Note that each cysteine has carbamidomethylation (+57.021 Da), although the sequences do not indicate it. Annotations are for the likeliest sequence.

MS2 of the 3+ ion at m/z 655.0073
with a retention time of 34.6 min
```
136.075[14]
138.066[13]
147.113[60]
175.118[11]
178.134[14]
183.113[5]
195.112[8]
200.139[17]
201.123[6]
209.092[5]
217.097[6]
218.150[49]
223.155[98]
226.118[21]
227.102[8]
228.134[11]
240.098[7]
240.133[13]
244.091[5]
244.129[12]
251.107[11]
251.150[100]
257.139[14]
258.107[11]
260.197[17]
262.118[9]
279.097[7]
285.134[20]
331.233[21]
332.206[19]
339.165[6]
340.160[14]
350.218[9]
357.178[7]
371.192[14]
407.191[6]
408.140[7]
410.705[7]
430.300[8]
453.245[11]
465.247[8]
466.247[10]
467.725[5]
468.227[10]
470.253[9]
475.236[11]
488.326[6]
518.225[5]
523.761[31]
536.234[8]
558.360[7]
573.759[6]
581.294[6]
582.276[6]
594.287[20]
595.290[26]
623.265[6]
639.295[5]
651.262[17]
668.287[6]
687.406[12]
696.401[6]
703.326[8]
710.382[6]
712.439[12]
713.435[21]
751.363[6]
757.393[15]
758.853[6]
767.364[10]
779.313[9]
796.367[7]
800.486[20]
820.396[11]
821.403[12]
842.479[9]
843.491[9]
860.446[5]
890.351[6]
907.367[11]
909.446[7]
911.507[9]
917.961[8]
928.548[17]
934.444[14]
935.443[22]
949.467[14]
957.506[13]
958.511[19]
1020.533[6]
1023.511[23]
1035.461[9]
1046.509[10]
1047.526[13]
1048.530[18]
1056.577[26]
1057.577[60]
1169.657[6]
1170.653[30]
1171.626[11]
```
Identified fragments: y1 +K (147.113), y2 +A (218.150), y3 +I (331.233), y4 +V (430.300), y5 +Q (558.360), y6 +E (687.406), y7 +L (800.486), y8 +Q (928.548), y14 2+ (860.446), y15 2+ +D (917.961), b2 +KD (244.129), b3 +Y (407.191), b4 +E (536.234), b5 +D (651.262), b6 +Q (779.313), b7 +Q (907.367), b8 +K (1035.461), b9 2+ +Q (582.276), b11 2+ +LE (703.326), b12 2+ +Q (767.364), y2-H2O (200.139), y2-NH3 (201.123), y8-NH3 (911.507), y15-NH3 2+ (909.446), b2-H2O (226.118), b2-NH3 (227.102), b4-H2O (518.225), b7-NH3 (890.351), b9-NH3 2+ (573.759), b12-NH3 2+ (758.853), a5 (623.265), internal EQV-H2O (339.165), internal EQV (357.178), internal QLE (371.192), internal DYE (408.140), immonium Y (136.075)
Peptide call: KDYEDQQKQLEQVIAK (almost certain)
Modifications: none | Molecular formula: C85H139N23O30 | Calculated mass: 1962.0058 Da | Cleavages seen: 15 of 15 | From protein: Fibrinogen alpha chain (FGA, P02671) | Location: 195-210 | Order not shown by the fragments: none

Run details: Taxon: Homo sapiens. The sample: clinical group: rheumatoid arthritis; material: CD4+ T cells; treatment: tocilizumab; time: 4 months; method: LC-MS/MS Q Exactive. Spectra were acquired by HCD fragmentation.